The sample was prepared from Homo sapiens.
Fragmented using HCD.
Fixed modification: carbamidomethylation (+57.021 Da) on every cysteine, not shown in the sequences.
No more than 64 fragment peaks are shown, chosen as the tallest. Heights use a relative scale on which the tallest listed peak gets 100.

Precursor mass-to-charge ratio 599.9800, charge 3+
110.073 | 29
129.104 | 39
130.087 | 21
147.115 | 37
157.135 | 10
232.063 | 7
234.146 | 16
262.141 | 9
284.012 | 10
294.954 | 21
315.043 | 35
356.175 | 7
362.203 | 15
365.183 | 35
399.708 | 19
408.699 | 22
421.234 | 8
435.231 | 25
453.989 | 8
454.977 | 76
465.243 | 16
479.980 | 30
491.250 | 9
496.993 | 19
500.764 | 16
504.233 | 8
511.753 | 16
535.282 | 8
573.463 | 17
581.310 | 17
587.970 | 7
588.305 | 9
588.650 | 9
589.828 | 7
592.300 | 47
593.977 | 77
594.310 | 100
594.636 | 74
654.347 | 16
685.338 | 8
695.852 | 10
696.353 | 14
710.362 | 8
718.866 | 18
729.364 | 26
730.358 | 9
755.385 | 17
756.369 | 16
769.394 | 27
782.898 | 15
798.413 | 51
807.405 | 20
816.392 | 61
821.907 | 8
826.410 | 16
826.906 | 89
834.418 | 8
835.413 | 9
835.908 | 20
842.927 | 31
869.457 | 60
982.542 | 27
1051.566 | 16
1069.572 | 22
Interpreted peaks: y1 +K = 147.115 | y2 +S = 234.146 | y3 +Q = 362.203 | y4 +E = 491.250 | y5 +T = 592.300 | y6 +H = 729.364 | y6^2+ = 365.183 | y7 +S = 816.392 | y7^2+ = 408.699 | y8^2+ +L = 465.243 | y9^2+ +A = 500.764 | b7 = 798.413 | b7^2+ = 399.708 | b8 +A = 869.457 | b8^2+ = 435.231 | b9 +L = 982.542 | b10 +S = 1069.572 | b12^2+ +HT = 654.347 | b13^2+ +E = 718.866 | b14^2+ +Q = 782.898 | b15^2+ +S = 826.410 | y1-H2O = 129.104 | y1-NH3 = 130.087 | y6-H2O^2+ = 356.175 | y14-H2O^2+ = 769.394 | b10-H2O = 1051.566 | b13-NH3^2+ = 710.362 | p-H2O^3+ = 593.977 | p-NH3^3+ = 594.310 | imm(H) = 110.073
Interpretation: ELARAQEALSHTEQSK - firm, 99%
Modified residues: none
Formula: C74H124N24O28
Precursor mass error: +9.2 ppm
Matched intensity: 58%
Observed mass: 1796.918 Da